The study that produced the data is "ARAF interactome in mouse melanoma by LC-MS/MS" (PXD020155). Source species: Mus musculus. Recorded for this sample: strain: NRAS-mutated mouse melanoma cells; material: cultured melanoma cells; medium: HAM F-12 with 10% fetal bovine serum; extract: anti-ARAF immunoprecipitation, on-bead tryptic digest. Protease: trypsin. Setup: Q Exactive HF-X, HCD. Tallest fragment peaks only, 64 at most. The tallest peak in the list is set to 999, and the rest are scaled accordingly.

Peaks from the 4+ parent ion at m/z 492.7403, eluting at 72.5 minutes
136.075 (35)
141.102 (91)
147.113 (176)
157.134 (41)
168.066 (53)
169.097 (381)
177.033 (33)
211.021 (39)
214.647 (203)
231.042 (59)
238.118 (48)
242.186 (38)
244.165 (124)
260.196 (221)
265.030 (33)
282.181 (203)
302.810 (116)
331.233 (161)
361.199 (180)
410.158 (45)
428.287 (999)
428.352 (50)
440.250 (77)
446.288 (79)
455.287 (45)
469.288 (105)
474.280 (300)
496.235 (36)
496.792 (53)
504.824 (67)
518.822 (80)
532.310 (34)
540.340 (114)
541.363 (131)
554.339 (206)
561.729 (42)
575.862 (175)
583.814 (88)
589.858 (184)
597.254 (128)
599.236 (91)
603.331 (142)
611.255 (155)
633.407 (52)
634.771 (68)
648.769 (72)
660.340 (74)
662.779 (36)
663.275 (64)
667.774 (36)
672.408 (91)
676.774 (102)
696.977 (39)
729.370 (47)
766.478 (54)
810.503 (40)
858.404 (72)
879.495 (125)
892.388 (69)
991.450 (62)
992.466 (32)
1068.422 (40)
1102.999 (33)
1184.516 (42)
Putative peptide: RFGLEGC[Glutathione]EVMIPALK, 90%
Modifications: glutathionylation on C7; Elemental formula: C84H138N22O26S3; Mass error: +0.3 ppm; Matched intensity: 53%; Cleavages seen: 12 of 14; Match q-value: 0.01; Source protein: 2-oxoglutarate dehydrogenase-like, mitochondrial (Ogdhl, E9Q7L0); Location: 283-297
Marked peaks:
141.102,int PA-28
147.113,y(1)
169.097,int PA
214.647,y(4)^2+
242.186,y(2)-18
260.196,y(2)
282.181,int IPA
331.233,y(3)
361.199,b(3)
428.287,y(4)
446.288,a(4)
474.280,b(4)
541.363,y(5)
599.236,b(8)^2+
603.331,b(5)
648.769,b(9)^2+
660.340,b(6)
672.408,y(6)
1068.422,b(7)